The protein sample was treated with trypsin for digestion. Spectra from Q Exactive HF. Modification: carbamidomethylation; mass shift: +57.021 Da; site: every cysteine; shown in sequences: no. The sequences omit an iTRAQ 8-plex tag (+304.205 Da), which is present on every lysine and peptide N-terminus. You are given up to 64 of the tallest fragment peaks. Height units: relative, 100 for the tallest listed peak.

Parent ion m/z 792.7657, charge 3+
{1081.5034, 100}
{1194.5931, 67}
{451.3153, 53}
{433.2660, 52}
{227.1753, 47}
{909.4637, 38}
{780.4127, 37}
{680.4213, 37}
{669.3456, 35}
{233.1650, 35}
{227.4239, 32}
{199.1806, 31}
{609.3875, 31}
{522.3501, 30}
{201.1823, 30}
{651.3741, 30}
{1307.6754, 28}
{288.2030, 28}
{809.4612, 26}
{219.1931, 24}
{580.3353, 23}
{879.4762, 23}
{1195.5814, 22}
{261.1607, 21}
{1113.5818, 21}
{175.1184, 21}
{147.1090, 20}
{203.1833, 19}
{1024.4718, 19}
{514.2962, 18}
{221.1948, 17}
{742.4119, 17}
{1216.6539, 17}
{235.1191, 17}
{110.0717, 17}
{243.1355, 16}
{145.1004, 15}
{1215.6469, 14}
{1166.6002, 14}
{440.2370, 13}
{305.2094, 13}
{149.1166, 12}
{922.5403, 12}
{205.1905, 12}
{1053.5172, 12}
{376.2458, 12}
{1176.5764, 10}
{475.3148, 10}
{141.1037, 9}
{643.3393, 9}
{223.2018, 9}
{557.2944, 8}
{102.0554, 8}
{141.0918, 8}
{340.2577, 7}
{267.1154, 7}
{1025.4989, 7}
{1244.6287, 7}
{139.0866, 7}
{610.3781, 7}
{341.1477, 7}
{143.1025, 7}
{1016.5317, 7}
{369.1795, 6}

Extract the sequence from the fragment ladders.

Charge 3+ and m/z 792.7657 put the neutral mass of the precursor at 2375.275 Da.

y series, C-terminal residue first, counted from water plus a proton (19.018):
y1 451.3153: +432.2975 = K(+304.21)
y2 522.3501: +71.0348 = A
y3 609.3875: +87.0374 = S
y4 680.4213: +71.0338 = A
y5 809.4612: +129.0399 = E
y6 922.5403: +113.0791 = L/I
MH+ exceeds the last y ion by 1453.74, corresponding to residues not identified by this step

For the b series, read from the N-terminus and start from a proton (1.007):
b1 433.2660: +432.2587 = Q with the terminal +304.21
b2 580.3353: +147.0693 = F
b3 651.3741: +71.0388 = A
b4 780.4127: +129.0386 = E
b5 909.4637: +129.0510 = E
b6 1024.4718: +115.0081 = tentatively D
b7 1081.5034: +57.0316 = G
b8 1194.5931: +113.0897 = L/I
b9 1307.6754: +113.0823 = L/I

From b 1307.6754, y 922.5403 and the neutral mass: 147.07 = F

From these steps alone: QFAEE[gap 115.0081]GLLFLEASAK. Leu and Ile weigh the same, so both are written L.

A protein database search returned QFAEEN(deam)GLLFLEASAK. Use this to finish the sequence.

N(deam) accounts for the 115.0081 gap (calc. 115.027).
The peptide's calculated mass is 2375.283 Da.

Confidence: 0.99
Explained peaks:
imm E 102.0554
int. LL-CO 199.1806
int. LL 227.1753
whole tag 305.2094
b1 433.2660
y1 451.3153
y2 522.3501
b2 580.3353
y3 609.3875
b3 651.3741
y4 680.4213
b4 780.4127
y5 809.4612
b5 909.4637
y6 922.5403
b6 1024.4718
b7 1081.5034
b8-H2O 1176.5764
b8 1194.5931
b9 1307.6754